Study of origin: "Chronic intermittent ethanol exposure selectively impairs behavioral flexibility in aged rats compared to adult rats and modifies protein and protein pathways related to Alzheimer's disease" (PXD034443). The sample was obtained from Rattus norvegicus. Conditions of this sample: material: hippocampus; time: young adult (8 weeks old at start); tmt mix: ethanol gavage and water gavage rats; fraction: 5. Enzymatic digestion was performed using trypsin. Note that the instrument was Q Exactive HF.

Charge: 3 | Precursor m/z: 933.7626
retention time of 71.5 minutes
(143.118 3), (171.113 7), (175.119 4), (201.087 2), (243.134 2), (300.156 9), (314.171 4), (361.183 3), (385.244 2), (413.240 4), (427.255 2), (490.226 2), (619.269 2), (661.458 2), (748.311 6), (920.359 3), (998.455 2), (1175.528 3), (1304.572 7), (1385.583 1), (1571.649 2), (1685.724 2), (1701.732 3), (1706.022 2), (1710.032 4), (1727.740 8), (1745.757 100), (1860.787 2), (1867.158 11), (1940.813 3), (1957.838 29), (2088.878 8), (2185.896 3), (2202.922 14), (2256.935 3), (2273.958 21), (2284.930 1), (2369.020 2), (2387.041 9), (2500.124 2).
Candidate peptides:
  VAELLANMPDPTQDEVRGDEEEGER (confidence 0.99)
Mods: none
Formula: C114H183N33O47S
Monoisotopic mass: 2798.2665 Da
Bond coverage: 17 of 24
Measured neutral mass: 2798.266 Da
Fragment assignments:
a2	143.118
b2	171.113
y1	175.119
internal AE	201.087
internal EL	243.134
b3	300.156
internal AEL	314.171
y3	361.183
a4	385.244
b4	413.240
internal AELL	427.255
y4	490.226
y5	619.269
y6	748.311
y8	920.359
y10	1175.528
y11	1304.572
y15-H2O	1727.740
y15	1745.757
y16	1860.787
y17-NH3	1940.813
y17	1957.838
y18	2088.878
y19-NH3	2185.896
y19	2202.922
y20-NH3	2256.935
y20	2273.958
y21-H2O	2369.020
y21	2387.041
y22	2500.124